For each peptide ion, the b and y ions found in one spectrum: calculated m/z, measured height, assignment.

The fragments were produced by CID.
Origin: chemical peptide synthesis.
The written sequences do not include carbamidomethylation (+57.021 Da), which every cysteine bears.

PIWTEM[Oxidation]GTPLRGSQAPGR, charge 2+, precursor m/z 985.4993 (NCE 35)
329.193 | 18% [y3]
397.223 | 5% [b3]
400.230 | 11% [y4]
471.267 | 4% [y9^2]
498.271 | 8% [b4]
519.794 | 9% [y10^2]
528.289 | 6% [y5]
570.318 | 1% [y11^2]
598.828 | 10% [y12^2]
615.321 | 6% [y6]
627.314 | 17% [b5]
672.342 | 100% [y7]
672.346 | 100% [y13^2]
678.342 | 5% [b12^2]
721.858 | 2% [b13^2]
774.349 | 4% [b6]
787.391 | 9% [y15^2]
821.406 | 6% [b15^2]
828.443 | 8% [y8]
831.371 | 6% [b7]
869.933 | 13% [b16^2]
880.431 | 13% [y16^2]
898.443 | 11% [b17^2]
941.528 | 42% [y9]
1029.471 | 1% [b9]
1038.580 | 16% [y10]
1139.628 | 3% [y11]
1142.555 | 2% [b10]
1196.649 | 14% [y12]
1298.656 | 20% [b11]
1343.685 | 5% [y13]
1355.678 | 13% [b12]
1472.727 | 1% [y14]
1570.768 | 11% [b14]
1641.805 | 35% [b15]
1738.858 | 2% [b16]
1795.880 | 5% [b17]

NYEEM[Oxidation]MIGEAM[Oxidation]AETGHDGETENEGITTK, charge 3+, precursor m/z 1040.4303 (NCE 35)
349.208 | 2% [y3]
407.156 | 8% [b3]
446.225 | 2% [y8^2]
462.292 | 4% [y4]
519.314 | 18% [y5]
536.199 | 8% [b4]
561.270 | 3% [y10^2]
647.294 | 2% [y12^2]
648.356 | 13% [y6]
683.234 | 16% [b5]
744.334 | 23% [y14^2]
762.399 | 14% [y7]
794.858 | 36% [y15^2]
814.275 | 33% [b6]
859.379 | 30% [y16^2]
891.442 | 12% [y8]
894.898 | 37% [y17^2]
913.855 | 6% [b16^2]
927.359 | 67% [b7]
968.415 | 46% [y18^2]
984.380 | 26% [b8]
992.490 | 29% [y9]
999.879 | 15% [b18^2]
1003.934 | 100% [y19^2]
1113.423 | 9% [b9]
1114.924 | 9% [b20^2]
1153.508 | 70% [y22^2]
1178.554 | 15% [y11]
1184.460 | 19% [b10]
1219.028 | 59% [y23^2]
1236.467 | 2% [b22^2]
1292.546 | 88% [y24^2]
1293.580 | 13% [y12]
1300.989 | 8% [b23^2]
1331.495 | 10% [b11]
1357.067 | 44% [y25^2]
1402.532 | 8% [b12]
1421.589 | 50% [y26^2]
1436.565 | 12% [b26^2]
1487.089 | 6% [b27^2]
1531.575 | 14% [b13]
1717.751 | 1% [y16]
1788.788 | 2% [y17]

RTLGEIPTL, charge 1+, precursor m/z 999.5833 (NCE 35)
330.202 | 5% [y3]
371.240 | 2% [b3]
428.262 | 8% [b4]
443.286 | 2% [y4]
557.304 | 100% [b5]
572.329 | 1% [y5]
629.350 | 1% [y6]
670.388 | 30% [b6]
742.435 | 1% [y7]
767.441 | 2% [b7]
843.482 | 2% [y8]
868.489 | 28% [b8]

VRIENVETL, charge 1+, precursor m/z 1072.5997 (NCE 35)
362.192 | 1% [y3]
369.261 | 3% [b3]
498.303 | 36% [b4]
575.304 | 1% [y5]
612.346 | 16% [b5]
704.346 | 1% [y6]
711.415 | 12% [b6]
817.430 | 1% [y7]
840.457 | 100% [b7]
941.505 | 62% [b8]
973.531 | 5% [y8]

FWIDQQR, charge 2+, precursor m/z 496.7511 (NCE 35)
175.119 | 9% [y1]
273.635 | 1% [y4^2]
303.178 | 3% [y2]
330.177 | 2% [y5^2]
334.155 | 61% [b2]
423.217 | 5% [y6^2]
431.236 | 7% [y3]
447.239 | 7% [b3]
546.263 | 30% [y4]
562.266 | 3% [b4]
659.347 | 100% [y5]
690.325 | 1% [b5]
818.383 | 1% [b6]
845.426 | 3% [y6]

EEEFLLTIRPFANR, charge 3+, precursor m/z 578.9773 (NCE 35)
175.119 | 1% [y1]
254.137 | 1% [y4^2]
259.092 | 1% [b2]
289.162 | 1% [y2]
302.664 | 2% [y5^2]
360.199 | 1% [y3]
380.714 | 15% [y6^2]
388.135 | 1% [b3]
437.256 | 11% [y7^2]
487.780 | 100% [y8^2]
507.267 | 1% [y4]
535.203 | 2% [b4]
544.322 | 81% [y9^2]
566.306 | 3% [b9^2]
600.864 | 44% [y10^2]
604.320 | 34% [y5]
648.288 | 1% [b5]
674.398 | 14% [y11^2]
738.920 | 12% [y12^2]
760.421 | 1% [y6]
761.372 | 1% [b6]
803.441 | 1% [y13^2]
862.419 | 1% [b7]
873.505 | 1% [y7]
974.553 | 1% [y8]
975.503 | 1% [b8]
1087.637 | 1% [y9]
1131.604 | 1% [b9]

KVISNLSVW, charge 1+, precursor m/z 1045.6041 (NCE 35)
304.166 | 1% [y2]
341.255 | 1% [b3]
391.198 | 1% [y3]
428.287 | 3% [b4]
504.282 | 1% [y4]
542.330 | 3% [b5]
618.325 | 1% [y5]
655.414 | 13% [b6]
705.357 | 2% [y6]
742.446 | 14% [b7]
818.441 | 1% [y7]
841.514 | 100% [b8]
917.509 | 1% [y8]

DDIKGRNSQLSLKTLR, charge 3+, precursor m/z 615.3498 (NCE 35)
175.119 | 4% [y1]
195.129 | 1% [y3^2]
231.061 | 3% [b2]
259.176 | 2% [y4^2]
265.134 | 1% [b5^2]
288.203 | 4% [y2]
343.185 | 4% [b6^2]
344.145 | 5% [b3]
359.235 | 11% [y6^2]
389.251 | 16% [y3]
400.206 | 4% [b7^2]
415.777 | 6% [y7^2]
472.240 | 5% [b4]
507.752 | 12% [b9^2]
517.346 | 32% [y4]
523.322 | 9% [y9^2]
529.262 | 9% [b5]
564.294 | 18% [b10^2]
580.343 | 25% [y10^2]
607.810 | 4% [b11^2]
630.430 | 19% [y5]
658.394 | 8% [y11^2]
664.352 | 10% [b12^2]
685.363 | 7% [b6]
686.905 | 71% [y12^2]
717.462 | 43% [y6]
728.399 | 8% [b13^2]
750.952 | 100% [y13^2]
778.923 | 4% [b14^2]
799.406 | 9% [b7]
807.494 | 12% [y14^2]
830.546 | 21% [y7]
835.465 | 13% [b15^2]
886.438 | 7% [b8]
958.604 | 4% [y8]
1014.496 | 4% [b9]
1045.636 | 2% [y9]
1127.580 | 3% [b10]
1159.679 | 1% [y10]
1214.612 | 1% [b11]

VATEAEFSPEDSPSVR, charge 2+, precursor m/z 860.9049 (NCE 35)
272.160 | 1% [b3]
274.187 | 1% [y2]
361.219 | 1% [y3]
401.203 | 2% [b4]
443.717 | 1% [y8^2]
458.272 | 16% [y4]
472.240 | 3% [b5]
487.233 | 1% [y9^2]
545.304 | 19% [y5]
601.283 | 9% [b6]
625.288 | 1% [y11^2]
660.331 | 6% [y6]
660.807 | 6% [y12^2]
725.328 | 2% [y13^2]
748.351 | 22% [b7]
775.852 | 10% [y14^2]
789.374 | 3% [y7]
811.371 | 1% [y15^2]
835.383 | 18% [b8]
886.427 | 100% [y8]
932.436 | 1% [b9]
973.458 | 88% [y9]
1061.479 | 2% [b10]
1120.527 | 46% [y10]
1176.505 | 8% [b11]
1249.570 | 20% [y11]
1263.538 | 10% [b12]
1320.607 | 10% [y12]
1360.590 | 1% [b13]
1447.622 | 1% [b14]
1449.649 | 1% [y13]
1546.691 | 3% [b15]
1550.697 | 1% [y14]

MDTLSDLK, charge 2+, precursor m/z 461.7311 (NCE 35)
147.113 | 4% [y1]
247.075 | 44% [b2]
260.197 | 54% [y2]
288.174 | 3% [y5^2]
338.697 | 2% [y6^2]
348.122 | 14% [b3]
375.224 | 6% [y3]
396.211 | 1% [y7^2]
462.256 | 1% [y4]
548.238 | 2% [b5]
575.340 | 23% [y5]
663.265 | 25% [b6]
676.388 | 100% [y6]
776.349 | 3% [b7]
791.415 | 57% [y7]

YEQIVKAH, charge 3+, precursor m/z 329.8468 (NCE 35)
114.061 | 1% [y2^2]
156.077 | 12% [y1]
178.108 | 1% [y3^2]
227.114 | 12% [y2]
227.642 | 12% [y4^2]
284.184 | 7% [y5^2]
293.113 | 25% [b2]
348.214 | 34% [y6^2]
355.209 | 27% [y3]
381.213 | 2% [b6^2]
412.735 | 100% [y7^2]
416.732 | 2% [b7^2]
421.172 | 7% [b3]
454.277 | 17% [y4]
534.256 | 10% [b4]
567.361 | 8% [y5]
633.324 | 1% [b5]
695.420 | 1% [y6]
761.419 | 1% [b6]
824.462 | 1% [y7]